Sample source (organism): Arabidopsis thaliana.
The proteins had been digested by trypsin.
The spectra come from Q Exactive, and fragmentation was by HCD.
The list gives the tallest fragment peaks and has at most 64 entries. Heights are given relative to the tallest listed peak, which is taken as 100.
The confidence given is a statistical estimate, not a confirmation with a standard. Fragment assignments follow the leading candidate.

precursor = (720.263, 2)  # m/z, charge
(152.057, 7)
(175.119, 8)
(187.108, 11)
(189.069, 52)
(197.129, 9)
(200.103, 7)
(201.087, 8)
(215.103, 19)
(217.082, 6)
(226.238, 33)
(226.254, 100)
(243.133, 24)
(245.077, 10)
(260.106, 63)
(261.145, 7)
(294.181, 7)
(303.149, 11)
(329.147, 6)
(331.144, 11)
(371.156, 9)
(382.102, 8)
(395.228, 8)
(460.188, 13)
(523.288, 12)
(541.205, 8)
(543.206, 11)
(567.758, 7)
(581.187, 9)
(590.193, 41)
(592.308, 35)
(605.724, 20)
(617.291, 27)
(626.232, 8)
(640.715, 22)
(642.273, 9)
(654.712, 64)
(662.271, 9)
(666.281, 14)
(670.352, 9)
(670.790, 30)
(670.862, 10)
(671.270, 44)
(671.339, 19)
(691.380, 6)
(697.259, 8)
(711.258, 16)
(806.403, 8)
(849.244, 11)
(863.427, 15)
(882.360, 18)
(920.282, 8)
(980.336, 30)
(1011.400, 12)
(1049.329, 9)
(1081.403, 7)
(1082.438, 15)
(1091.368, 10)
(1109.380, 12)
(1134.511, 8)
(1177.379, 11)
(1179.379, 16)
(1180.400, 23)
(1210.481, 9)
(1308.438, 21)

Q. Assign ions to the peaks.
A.
261.145,y2
980.336,y8
1109.380,y9
626.232,y11++
189.069,b2
260.106,b3
331.144,b4
460.188,b5
1179.379,b11
590.193,b11++
654.712,b12++
243.133,y2-H2O
882.360,y8-H3PO4
1011.400,y9-H3PO4
1091.368,y9-H2O
1082.438,y10-H3PO4
1081.403,b11-H3PO4
541.205,b11-H3PO4++
581.187,b11-H2O++
605.724,b12-H3PO4++
303.149,a4
671.270,prec-H3PO4++
711.258,prec-H2O++
200.103,internal GAA
201.087,internal AE
217.082,internal ED-CO
245.077,internal ED
329.147,internal GAAE

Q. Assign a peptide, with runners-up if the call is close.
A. {"MGAAEGNHS(ph)EDEI": "confident, 99%"}